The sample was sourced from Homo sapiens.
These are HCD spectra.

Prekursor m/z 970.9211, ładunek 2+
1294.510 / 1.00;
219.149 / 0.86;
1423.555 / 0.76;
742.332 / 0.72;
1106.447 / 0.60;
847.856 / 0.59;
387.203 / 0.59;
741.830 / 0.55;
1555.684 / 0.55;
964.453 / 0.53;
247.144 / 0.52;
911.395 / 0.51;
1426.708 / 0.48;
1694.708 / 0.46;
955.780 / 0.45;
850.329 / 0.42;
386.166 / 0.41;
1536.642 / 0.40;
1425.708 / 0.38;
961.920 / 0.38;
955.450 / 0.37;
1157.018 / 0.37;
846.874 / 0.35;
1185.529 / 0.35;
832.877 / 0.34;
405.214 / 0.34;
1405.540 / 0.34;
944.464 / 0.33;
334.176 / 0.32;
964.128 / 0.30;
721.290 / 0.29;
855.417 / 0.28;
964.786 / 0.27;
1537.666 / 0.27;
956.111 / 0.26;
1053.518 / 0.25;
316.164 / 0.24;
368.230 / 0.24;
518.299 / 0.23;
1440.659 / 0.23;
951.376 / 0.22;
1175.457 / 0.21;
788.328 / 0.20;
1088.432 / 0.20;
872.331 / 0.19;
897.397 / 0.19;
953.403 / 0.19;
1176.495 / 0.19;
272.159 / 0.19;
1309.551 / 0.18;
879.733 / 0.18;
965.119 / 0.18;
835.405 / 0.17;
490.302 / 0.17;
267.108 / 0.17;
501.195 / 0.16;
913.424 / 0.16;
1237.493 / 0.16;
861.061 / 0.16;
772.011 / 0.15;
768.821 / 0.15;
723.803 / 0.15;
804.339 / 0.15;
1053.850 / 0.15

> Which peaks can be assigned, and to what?
a2+ 219.149
b2+ 247.144
int. HE 267.108
int. SAI 272.159
b3-H2O+ 316.164
b3+ 334.176
y3+ 386.166
b4-H2O+ 387.203
b4+ 405.214
a5+ 490.302
y4+ 501.195
b5+ 518.299
int. PNQEDH 721.290
y13++ 768.821
y14++ 804.339
b8+ 835.405
b15++ 846.874
y15++ 847.856
y7+ 872.331
y16++ 897.397
b16++ 911.395
y8-H2O+ 951.376
parent-H2O++ 961.920
y9-H2O+ 1088.432
y9+ 1106.447
y10+ 1237.493
y11+ 1294.510
y12-H2O+ 1405.540
y12+ 1423.555
b13+ 1440.659
y13+ 1536.642
b14-H2O+ 1537.666
b14+ 1555.684
y15+ 1694.708

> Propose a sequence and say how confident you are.
FVSAIEGMHPNQEDHET (confidence 0.99)

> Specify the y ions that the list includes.
y3, y4, y7, y9, y10, y11, y12, y13, y14, y15 and y16.

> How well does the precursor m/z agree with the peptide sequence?
The calculated value is m/z 970.9258, and the resulting error is -4.8 ppm.

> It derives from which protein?
Lysosome membrane protein 2 (SCARB2, Q14108), residues 349 to 365.